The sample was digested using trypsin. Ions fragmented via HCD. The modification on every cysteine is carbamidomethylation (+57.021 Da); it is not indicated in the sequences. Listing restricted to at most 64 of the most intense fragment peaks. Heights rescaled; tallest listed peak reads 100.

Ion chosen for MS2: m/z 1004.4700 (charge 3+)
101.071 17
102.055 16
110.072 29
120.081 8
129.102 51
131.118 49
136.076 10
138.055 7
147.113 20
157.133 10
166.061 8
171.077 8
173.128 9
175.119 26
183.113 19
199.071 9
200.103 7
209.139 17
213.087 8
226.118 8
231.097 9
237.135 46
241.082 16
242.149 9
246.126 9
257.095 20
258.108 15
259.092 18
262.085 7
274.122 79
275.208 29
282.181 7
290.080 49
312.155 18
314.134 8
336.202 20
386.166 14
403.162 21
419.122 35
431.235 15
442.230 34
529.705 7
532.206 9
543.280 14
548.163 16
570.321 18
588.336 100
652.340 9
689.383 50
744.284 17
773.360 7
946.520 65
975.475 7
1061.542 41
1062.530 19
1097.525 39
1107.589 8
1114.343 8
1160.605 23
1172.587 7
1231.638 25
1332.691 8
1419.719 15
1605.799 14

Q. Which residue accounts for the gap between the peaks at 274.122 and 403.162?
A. The separation is 129.040, consistent with glutamate (E) at residue mass 129.043.

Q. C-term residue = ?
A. Residue: lysine (K).

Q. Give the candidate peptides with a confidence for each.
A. ICEEETGSTSIQAADSTAVN(+0.98)GSITPTDKK [99%]

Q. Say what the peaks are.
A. immonium Q at 101.071, immonium E at 102.055, y(1)-H2O at 129.102, y(1) at 147.113, int. QA at 200.103, int. ET-H2O at 213.087, int. ET at 231.097, int. EE-H2O at 241.082, int. IQ at 242.149, a(2) at 246.126, int. AAD at 258.108, int. EE at 259.092, int. CE-CO at 262.085, b(2) at 274.122, y(2) at 275.208, int. CE at 290.080, int. PTD at 314.134, int. QAAD at 386.166, b(3) at 403.162, int. CEE at 419.122, int. PTDK at 442.230, b(4) at 532.206, int. CEEE at 548.163, y(5)-H2O at 570.321, y(5) at 588.336, y(6) at 689.383, b(6)-H2O at 744.284, y(9) at 946.520, y(10) at 1061.542, y(11) at 1160.605, y(12) at 1231.638, y(13) at 1332.691, y(14) at 1419.719, y(16) at 1605.799